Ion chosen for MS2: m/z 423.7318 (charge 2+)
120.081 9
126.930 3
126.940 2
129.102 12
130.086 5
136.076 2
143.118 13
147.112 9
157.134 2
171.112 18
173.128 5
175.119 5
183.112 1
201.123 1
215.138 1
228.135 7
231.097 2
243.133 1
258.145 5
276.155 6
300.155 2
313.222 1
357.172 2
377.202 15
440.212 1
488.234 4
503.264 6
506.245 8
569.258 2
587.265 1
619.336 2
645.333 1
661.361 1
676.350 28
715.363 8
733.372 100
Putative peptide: LGGLETEK (0.99)
Molecular formula: C36H63N9O14 | Theoretical neutral mass: 845.4494 Da | Mass error: -0.5 ppm | Intensity explained: 83% | Backbone bonds with an ion: 7 of 7 | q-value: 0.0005 | Observed mass: 845.449 Da
Peak identities:
  129.102 y1-H2O
  130.086 y1-NH3
  143.118 a2
  147.112 y1
  171.112 b2
  215.138 internal LE-CO
  228.135 b3
  231.097 internal ET
  243.133 internal LE
  258.145 y2-H2O
  276.155 y2
  300.155 internal GLE
  377.202 y3
  488.234 y4-H2O
  506.245 y4
  676.350 y6
  715.363 y7-H2O
  733.372 y7

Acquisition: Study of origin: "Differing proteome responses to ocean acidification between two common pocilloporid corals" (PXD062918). The sample analysed here came from Stylophora pistillata. Tissue lysed in 5% SDS buffer with grinding and sonication, reduced (DTT), alkylated (IAA), ethanol-precipitated, digested with trypsin, C18 SPE desalted; label-free LC-MS/MS on Q Exactive HF (P. damicornis) and Orbitrap Fusion Lumos. Conditions of this sample: material: whole body tissue; treatment: seawater pCO2 ~940 ppm; time: 62 days; medium: seawater at 28 C; method: Q Exactive HF, label-free. Digestion was done with trypsin. Precursors were fragmented using HCD.